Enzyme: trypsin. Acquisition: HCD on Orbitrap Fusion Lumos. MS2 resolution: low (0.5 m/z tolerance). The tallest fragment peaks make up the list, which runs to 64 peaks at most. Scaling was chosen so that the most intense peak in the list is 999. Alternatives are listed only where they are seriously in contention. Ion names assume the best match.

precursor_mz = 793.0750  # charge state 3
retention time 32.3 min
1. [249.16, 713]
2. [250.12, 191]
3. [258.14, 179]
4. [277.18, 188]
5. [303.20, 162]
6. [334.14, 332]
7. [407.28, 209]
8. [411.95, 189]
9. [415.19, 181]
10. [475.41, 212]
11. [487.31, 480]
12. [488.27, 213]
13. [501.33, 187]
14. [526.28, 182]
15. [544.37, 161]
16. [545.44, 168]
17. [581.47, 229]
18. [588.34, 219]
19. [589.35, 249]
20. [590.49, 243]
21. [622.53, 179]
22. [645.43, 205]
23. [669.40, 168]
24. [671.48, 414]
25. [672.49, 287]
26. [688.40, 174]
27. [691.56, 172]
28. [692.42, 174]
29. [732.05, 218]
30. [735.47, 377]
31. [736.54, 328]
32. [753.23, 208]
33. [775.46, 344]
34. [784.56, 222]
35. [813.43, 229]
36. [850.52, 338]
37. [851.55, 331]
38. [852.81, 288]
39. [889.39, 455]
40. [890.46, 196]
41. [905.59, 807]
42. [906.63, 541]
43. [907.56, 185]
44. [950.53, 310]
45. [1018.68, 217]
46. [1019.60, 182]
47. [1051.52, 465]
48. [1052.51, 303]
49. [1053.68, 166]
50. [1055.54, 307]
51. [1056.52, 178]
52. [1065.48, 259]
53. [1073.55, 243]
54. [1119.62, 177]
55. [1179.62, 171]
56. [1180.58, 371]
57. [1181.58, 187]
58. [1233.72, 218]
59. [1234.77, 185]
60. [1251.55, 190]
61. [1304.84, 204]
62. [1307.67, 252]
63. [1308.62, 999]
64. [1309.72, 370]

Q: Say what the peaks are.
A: 475.41 = y4, 691.56 = y6 +TD, 905.59 = y8 +LT, 1018.68 = y9 +I, 1119.62 = y10 +T, 1233.72 = y11 +N, 1304.84 = y12 +A, 688.40 = y13^2 +A, 258.14 = b3 +LGS, 889.39 = b9, 1073.55 = b11 +IA, 671.48 = b14-18^2, 784.56 = b16-18^2, 890.46 = b9 isotope, 906.63 = y8 isotope, 1234.77 = y11 isotope

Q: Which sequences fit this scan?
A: LGSSQEDGDIAANTILTTDTVKK
ID confidence: very high

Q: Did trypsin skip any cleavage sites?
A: 1 (after K22).

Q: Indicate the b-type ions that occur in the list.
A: b3, b9 and b11.

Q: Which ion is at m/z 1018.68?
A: Ion: y9. m/z: 1018.68. Corresponds to the last 9 residues (ILTTDTVKK), charge 1+.

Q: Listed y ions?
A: y4, y6, y8, y9, y10, y11, y12 and y13.